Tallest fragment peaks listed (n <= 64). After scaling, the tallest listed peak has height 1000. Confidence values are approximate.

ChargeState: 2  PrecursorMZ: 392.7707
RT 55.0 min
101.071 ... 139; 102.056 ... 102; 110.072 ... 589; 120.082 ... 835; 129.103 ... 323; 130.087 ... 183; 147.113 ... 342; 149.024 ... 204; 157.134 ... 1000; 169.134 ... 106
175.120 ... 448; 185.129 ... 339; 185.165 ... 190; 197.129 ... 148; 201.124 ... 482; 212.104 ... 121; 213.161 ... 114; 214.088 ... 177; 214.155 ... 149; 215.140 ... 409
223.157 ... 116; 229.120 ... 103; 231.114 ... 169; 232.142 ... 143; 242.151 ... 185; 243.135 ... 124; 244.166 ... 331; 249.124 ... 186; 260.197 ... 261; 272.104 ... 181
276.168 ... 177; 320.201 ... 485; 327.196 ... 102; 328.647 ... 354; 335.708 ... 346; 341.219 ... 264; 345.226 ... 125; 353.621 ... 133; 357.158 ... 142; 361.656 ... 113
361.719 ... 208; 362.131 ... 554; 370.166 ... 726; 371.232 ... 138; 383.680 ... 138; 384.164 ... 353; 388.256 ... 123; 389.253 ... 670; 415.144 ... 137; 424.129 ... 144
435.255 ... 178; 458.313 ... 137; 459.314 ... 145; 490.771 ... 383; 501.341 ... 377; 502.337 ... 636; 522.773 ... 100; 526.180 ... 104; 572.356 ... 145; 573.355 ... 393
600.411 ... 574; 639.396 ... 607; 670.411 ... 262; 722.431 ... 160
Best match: ALVLQLK
P(correct): 75%
Alternative assignments: VLAIQLK (20%)
What each peak is for the leading candidate: 147.11 is y1+; 260.20 is y2+; 388.26 is y3+; 501.34 is y4+; 600.41 is y5+; 185.13 is b2+; 129.10 is y1-H2O+; 130.09 is y1-NH3+; 371.23 is y3-NH3+; 157.13 is a2+; 101.07 is immonium Q

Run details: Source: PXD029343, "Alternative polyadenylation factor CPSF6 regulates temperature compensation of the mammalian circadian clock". Sample organism: Homo sapiens. Sample details: strain: U-2 OS; material: cells. Enzyme: trypsin. The fragmentation method was HCD, and the measurements were made on Q Exactive HF.